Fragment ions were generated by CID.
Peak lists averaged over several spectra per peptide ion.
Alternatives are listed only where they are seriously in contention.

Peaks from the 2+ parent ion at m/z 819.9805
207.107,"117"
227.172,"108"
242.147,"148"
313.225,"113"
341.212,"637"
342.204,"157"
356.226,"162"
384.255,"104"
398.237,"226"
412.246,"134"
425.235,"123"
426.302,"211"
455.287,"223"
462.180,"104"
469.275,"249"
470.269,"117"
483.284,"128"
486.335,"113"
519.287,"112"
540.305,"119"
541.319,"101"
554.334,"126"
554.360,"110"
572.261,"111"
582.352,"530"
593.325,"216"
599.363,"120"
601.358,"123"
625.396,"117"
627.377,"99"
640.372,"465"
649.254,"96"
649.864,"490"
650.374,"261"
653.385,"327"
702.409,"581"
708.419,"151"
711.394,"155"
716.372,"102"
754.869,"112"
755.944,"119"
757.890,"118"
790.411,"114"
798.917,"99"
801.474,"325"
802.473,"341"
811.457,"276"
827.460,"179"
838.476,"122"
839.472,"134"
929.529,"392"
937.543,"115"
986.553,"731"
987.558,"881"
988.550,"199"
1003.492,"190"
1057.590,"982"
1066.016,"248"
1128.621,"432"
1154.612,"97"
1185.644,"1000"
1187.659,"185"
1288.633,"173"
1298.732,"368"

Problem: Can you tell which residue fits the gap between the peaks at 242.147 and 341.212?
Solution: The observed gap, 99.065, agrees with the residue mass of valine (V), 99.068.

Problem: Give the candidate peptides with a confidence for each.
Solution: GALVLGAAGQVTDVVLR
ID confidence: 0.99

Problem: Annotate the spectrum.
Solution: 1185.644 y12; 1057.590 y10; 987.558 y9 isotope; 986.553 y9; 341.212 b4; 702.409 y6; 582.352 b7; 649.864 y13++; 1128.621 y11; 929.529 y8; 1298.732 y13; 653.385 b8; 801.474 y7; 811.457 parent-NH3++; 650.374 y13++ isotope; 593.325 y12++; 988.550 y9 2nd isotope; 242.147 b3; 601.358 y5; 838.476 b10; 755.944 y15++; 625.396 a8; 937.543 b11; 313.225 a4; 486.335 y4; 554.360 a7

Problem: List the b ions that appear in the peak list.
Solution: b3, b4, b7, b8, b10 and b11.

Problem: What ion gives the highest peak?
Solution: The m/z 1185.644 peak is y12, meaning the last 12 residues (GAAGQVTDVVLR), charge 1+.

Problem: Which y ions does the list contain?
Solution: y4, y5, y6, y7, y8, y9, y10, y11, y12, y13 and y15.